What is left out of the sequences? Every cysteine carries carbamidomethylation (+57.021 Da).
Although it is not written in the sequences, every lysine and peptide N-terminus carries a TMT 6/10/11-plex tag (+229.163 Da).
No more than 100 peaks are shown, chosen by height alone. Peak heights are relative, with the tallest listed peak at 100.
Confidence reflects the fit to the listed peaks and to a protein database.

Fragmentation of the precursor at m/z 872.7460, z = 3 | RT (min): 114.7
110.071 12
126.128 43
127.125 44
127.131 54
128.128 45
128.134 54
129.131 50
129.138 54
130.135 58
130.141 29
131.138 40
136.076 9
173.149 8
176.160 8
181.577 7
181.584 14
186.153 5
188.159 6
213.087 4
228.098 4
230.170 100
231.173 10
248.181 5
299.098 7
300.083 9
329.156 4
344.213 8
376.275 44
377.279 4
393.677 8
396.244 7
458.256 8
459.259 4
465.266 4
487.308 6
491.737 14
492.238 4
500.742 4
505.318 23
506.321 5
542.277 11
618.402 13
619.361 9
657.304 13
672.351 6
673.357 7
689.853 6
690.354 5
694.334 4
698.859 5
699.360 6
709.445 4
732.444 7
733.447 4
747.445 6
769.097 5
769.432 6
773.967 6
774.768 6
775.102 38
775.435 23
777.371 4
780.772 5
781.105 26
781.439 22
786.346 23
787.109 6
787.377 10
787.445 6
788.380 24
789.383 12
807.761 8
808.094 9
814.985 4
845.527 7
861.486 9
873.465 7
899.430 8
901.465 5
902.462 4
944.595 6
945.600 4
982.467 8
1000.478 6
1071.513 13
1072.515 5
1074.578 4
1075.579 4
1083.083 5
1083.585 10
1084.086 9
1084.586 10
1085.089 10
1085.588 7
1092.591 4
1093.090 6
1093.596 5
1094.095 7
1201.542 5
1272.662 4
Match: PS[+79.9663]S[+79.9663]NDT[+79.9663]EKDVLLNEK
Match confidence: 0.95
Precursor mass error: +0.7 ppm; Explained intensity: 53%; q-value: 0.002; Order not shown by the fragments: P1-D9
Peak assignments: reporter ion = 126.128, reporter ion = 127.125, reporter ion = 127.131, reporter ion = 128.128, reporter ion = 128.134, reporter ion = 129.131, reporter ion = 129.138, reporter ion = 130.135, reporter ion = 130.141, reporter ion = 131.138, whole tag = 230.170, whole tag iso1 = 231.173, y(1) = 376.275, y(1) iso1 = 377.279, b(2)-H3PO4 = 396.244, y(2)-H2O = 487.308, y(2) = 505.318, y(2) iso1 = 506.321, y(3) = 619.361, y(4) = 732.444, y(4) iso1 = 733.447, y(10)-H3PO4(2+) = 814.985, y(5) = 845.527, y(6) = 944.595, y(6) iso1 = 945.600

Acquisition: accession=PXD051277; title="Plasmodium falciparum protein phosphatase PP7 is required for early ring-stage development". Taxonomy: Plasmodium falciparum 3D7. Sample conditions: strain: 3D7 DiCre PP7-HA:loxP; material: schizonts (saponin-lysed parasite pellet); medium: RPMI 1640 with Albumax II in human erythrocytes; extract: SMOAC phosphopeptide enrichment, basic reversed-phase fractionation; tmt channels: vehicle (DMSO) vs rapamycin-induced PP7 disruption, 5 each; fraction: fraction 4. The enzyme used for digestion was trypsin. Fragmentation by HCD; spectra measured on Orbitrap Eclipse.